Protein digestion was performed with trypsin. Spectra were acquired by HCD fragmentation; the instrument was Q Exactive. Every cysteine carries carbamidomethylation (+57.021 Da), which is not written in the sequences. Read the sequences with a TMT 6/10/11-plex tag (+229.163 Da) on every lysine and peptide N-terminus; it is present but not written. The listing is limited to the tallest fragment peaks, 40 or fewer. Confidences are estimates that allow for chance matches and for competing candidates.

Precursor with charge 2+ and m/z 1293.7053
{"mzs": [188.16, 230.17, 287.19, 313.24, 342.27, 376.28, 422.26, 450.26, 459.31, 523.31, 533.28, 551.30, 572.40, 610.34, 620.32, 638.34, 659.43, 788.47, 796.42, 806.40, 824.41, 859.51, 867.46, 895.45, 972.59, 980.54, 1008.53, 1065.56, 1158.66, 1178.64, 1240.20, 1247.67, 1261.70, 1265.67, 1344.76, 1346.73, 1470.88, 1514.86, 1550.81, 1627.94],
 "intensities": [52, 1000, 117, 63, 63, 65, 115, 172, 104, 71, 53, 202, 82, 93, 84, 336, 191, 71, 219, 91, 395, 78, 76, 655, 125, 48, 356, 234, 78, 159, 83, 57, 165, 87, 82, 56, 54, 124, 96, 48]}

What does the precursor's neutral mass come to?
2585.396 Da; that is (m/z − 1.00728) times 2.

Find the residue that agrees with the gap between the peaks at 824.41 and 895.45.
The residue mass of alanine (A) is 71.04, which matches the gap of 71.04.

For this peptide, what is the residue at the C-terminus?
K, lysine.

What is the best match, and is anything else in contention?
GYTSWAIGLSVADLAESIM[+15.9949]K - 90%

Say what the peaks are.
230.17: whole tag
895.45: b6
824.41: b5
1008.53: b7
638.34: b4
1065.56: b8
796.42: a5
551.30: b3
659.43: y4-64
450.26: b2
1261.70: parent-64^2
1178.64: b9
972.59: y7-64
1514.86: y13-64
287.19: b1
422.26: a2
459.31: y2-64
1550.81: b13
610.34: a4
806.40: b5-18
1265.67: b10
620.32: b4-18
572.40: y3-64
1344.76: y11-64
859.51: y6-64
1158.66: y9-64
867.46: a6
523.31: y2
788.47: y5-64
376.28: y1
1247.67: b10-18
1346.73: b11-18
1627.94: y14-64
980.54: a7